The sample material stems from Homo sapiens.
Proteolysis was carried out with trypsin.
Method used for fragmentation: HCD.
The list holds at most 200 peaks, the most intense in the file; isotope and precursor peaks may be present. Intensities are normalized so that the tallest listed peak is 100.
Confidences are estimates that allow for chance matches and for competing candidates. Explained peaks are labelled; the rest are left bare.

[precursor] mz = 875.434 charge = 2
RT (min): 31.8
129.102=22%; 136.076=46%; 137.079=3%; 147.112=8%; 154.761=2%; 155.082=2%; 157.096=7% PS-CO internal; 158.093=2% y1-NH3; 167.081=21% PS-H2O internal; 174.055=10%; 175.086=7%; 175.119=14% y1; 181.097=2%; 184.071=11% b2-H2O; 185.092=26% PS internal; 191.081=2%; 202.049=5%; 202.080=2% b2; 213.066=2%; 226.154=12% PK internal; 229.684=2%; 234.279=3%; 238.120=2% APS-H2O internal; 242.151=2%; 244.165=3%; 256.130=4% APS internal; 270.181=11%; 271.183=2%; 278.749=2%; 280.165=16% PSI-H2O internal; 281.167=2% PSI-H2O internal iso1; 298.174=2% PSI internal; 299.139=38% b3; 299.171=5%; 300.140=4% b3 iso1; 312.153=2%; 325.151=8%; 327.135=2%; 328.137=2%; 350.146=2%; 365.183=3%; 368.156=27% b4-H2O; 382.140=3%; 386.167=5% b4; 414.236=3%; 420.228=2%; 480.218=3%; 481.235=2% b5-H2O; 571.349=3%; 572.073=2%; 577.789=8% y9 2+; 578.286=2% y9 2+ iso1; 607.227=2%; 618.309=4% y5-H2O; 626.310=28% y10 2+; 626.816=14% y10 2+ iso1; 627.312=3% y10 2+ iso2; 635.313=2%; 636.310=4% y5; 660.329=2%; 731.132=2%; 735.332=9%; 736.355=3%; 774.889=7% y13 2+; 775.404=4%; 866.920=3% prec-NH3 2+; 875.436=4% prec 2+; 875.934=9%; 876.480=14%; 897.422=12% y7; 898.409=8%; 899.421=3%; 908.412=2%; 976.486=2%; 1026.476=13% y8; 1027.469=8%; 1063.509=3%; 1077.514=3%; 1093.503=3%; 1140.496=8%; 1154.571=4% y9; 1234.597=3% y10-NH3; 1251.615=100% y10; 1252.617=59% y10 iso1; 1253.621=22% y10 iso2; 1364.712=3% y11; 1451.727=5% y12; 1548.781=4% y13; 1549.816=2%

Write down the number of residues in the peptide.
15 amino acid residues.

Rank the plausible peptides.
[Carbamyl]-SAPSIPKENFSC[Carbamidomethyl]LTR (99%)